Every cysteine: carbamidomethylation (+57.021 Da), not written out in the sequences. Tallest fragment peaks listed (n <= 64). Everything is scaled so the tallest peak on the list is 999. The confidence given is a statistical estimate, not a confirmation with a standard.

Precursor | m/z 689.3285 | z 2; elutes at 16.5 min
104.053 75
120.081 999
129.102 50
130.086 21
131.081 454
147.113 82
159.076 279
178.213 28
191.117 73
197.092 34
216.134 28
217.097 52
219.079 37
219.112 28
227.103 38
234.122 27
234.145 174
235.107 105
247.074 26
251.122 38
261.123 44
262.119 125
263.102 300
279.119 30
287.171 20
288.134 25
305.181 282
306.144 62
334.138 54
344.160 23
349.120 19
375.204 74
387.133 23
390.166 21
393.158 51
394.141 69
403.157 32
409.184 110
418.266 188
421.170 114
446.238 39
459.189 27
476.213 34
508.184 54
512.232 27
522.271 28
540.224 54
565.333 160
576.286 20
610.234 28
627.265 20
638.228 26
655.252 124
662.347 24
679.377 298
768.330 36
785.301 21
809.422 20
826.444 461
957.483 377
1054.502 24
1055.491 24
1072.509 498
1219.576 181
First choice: SAFDMFNFLASK
How sure: very strong
Monoisotopic mass: 1376.6435 Da
Explained intensity: 90%
Backbone bonds with an ion: 10 of 11
Ions assigned:
120.081: immonium F
1072.509: y9
826.444: y7
131.081: a2
957.483: y8
263.102: internal-FD
679.377: y6
305.181: y3
159.076: b2
418.266: y4
1219.576: y10
234.145: y2
565.333: y5
262.119: internal-FN
421.170: b4
409.184: internal-FNF
235.107: internal-FD-CO
147.113: y1
104.053: immonium M
375.204: internal-NFL
191.117: internal-AF-CO
394.141: internal-FDM
306.144: b3
540.224: internal-MFNF
334.138: internal-AFD
508.184: internal-DMFN
393.158: internal-MFN
129.102: y1-H2O
446.238: internal-NFLA
219.079: internal-DM-CO
403.157: b4-H2O
522.271: internal-FNFL
216.134: y2-H2O
219.112: internal-AF
234.122: internal-FN-CO
247.074: internal-DM
288.134: b3-H2O
1054.502: y9-H2O
662.347: y6-NH3
1055.491: y9-NH3
130.086: y1-NH3
809.422: y7-NH3
287.171: y3-H2O

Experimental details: Cell line proteomes, deep-scale with peptide fractionation; LC-MS/MS on an Orbitrap Fusion Lumos; reanalysed with MaxQuant. Protein cleavage by trypsin. The peptides were measured on Orbitrap Fusion Lumos.